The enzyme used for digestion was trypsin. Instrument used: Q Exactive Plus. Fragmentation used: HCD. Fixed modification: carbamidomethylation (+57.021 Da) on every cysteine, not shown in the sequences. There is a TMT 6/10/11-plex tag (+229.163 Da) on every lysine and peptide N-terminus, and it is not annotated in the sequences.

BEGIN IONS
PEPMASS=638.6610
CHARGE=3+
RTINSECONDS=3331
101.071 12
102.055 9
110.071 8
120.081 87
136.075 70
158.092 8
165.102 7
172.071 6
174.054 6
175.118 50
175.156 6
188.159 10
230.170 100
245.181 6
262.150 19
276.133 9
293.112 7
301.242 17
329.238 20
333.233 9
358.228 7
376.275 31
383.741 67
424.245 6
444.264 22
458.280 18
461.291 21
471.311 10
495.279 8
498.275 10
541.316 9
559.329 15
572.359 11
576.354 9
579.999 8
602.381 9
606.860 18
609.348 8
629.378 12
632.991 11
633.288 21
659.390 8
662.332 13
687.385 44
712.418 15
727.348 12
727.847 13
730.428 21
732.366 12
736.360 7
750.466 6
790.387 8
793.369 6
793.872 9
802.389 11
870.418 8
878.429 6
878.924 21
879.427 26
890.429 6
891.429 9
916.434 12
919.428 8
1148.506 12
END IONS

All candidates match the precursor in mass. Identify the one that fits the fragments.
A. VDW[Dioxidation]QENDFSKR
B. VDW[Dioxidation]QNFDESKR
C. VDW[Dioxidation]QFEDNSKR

A, peptide VDW[Dioxidation]QENDFSKR.

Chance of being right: 0.90
Interpreted peaks:
101.07: immonium Q
102.06: immonium E
120.08: immonium F
158.09: y1-NH3
175.12: y1
230.17: whole tag
301.24: a1
329.24: b1
383.74: y4++
444.26: b2
498.28: y6++
602.38: y3-NH3
632.99: parent-NH3+++
662.33: b3
727.35: y9-NH3++
727.85: y9-NH3++ M+1
790.39: b4
793.37: y10++
793.87: y10++ M+1
919.43: b5
1148.51: b7